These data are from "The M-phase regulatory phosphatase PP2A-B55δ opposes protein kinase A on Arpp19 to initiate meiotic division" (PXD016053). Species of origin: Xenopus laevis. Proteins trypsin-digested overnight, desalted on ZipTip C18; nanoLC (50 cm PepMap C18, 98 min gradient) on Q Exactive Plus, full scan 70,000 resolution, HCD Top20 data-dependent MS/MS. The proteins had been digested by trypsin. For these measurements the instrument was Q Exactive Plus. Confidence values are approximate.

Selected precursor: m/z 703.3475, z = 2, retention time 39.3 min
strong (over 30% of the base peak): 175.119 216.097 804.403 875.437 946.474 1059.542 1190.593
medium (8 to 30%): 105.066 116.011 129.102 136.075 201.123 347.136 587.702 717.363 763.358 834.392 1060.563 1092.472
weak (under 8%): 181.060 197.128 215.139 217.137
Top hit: SQMLAASYELHR
Match confidence: 0.99
Close rivals: none found
Modifications: none
Molecular formula: C60H96N18O19S
Matched intensity: 77%
Backbone bonds with an ion: 7 of 11
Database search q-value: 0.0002
Assigned peaks:
b2	216.097
y8	946.474
y7	875.437
y6	804.403
y10	1190.593
y1	175.119
y9	1059.542
b3	347.136
b8-H2O	834.392
imm(Y)	136.075
y5	717.363